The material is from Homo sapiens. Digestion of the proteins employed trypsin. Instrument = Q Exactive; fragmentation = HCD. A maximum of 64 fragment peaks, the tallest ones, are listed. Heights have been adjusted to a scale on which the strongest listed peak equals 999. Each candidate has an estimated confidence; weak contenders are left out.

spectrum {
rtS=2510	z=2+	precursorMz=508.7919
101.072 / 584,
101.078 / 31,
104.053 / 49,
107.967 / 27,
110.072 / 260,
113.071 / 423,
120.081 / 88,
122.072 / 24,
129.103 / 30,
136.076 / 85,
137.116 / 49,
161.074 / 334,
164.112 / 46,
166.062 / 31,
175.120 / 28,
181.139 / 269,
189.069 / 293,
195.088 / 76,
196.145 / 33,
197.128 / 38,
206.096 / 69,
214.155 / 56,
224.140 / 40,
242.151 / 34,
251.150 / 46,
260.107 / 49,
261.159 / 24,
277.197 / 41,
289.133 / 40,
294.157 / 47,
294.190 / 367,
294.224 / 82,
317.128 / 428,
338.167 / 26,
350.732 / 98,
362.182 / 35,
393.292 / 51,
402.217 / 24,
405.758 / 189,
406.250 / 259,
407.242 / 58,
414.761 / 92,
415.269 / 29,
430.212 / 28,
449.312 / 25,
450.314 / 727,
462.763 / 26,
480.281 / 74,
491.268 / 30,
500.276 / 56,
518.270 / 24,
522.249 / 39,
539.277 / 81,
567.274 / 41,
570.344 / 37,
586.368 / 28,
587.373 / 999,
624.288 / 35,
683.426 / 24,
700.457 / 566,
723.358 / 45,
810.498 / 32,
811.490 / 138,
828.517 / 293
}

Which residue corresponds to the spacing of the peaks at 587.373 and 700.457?
Gap 113.084: leucine or isoleucine (L/I), residue mass 113.084.

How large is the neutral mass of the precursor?
First m/z − 1.00728, then × 2: 1015.569 Da.

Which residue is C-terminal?
Residue: arginine (R).

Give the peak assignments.
101.07: Imm-Q; 104.05: Imm-M; 110.07: Imm-H; 161.07: a2+; 164.11: y1-NH3+; 181.14: y1+; 189.07: b2+; 195.09: int HG; 214.16: int QL-CO; 242.15: int QL; 251.15: int LH; 260.11: int MQ; 277.20: y2-NH3+; 289.13: a3+; 294.16: int HGV; 294.19: y5++; 294.22: y2+; 317.13: b3+; 350.73: y6++; 362.18: b7++; 393.29: y3+; 402.22: a4+; 406.25: y7-NH3++; 407.24: int LHGV; 414.76: y7++; 430.21: b4+; 450.31: y4+; 480.28: y8++; 500.28: prec-NH3++; 539.28: a5+; 567.27: b5+; 570.34: y5-NH3+; 587.37: y5+; 624.29: b6+; 683.43: y6-NH3+; 700.46: y6+; 723.36: b7+; 811.49: y7-NH3+; 828.52: y7+

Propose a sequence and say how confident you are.
GMQLHGVLR[Label:13C(6)] (99%)

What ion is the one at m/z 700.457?
Peak at m/z 700.457, assigned y6+: the last 6 residues (LHGVLR), charge 1+.

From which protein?
Extended synaptotagmin-1 (ESYT1, Q9BSJ8), residues 236 to 244.

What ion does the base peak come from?
m/z 587.373 corresponds to y5+, i.e. the last 5 residues (HGVLR), charge 1+.

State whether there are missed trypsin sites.
Missed sites: 0.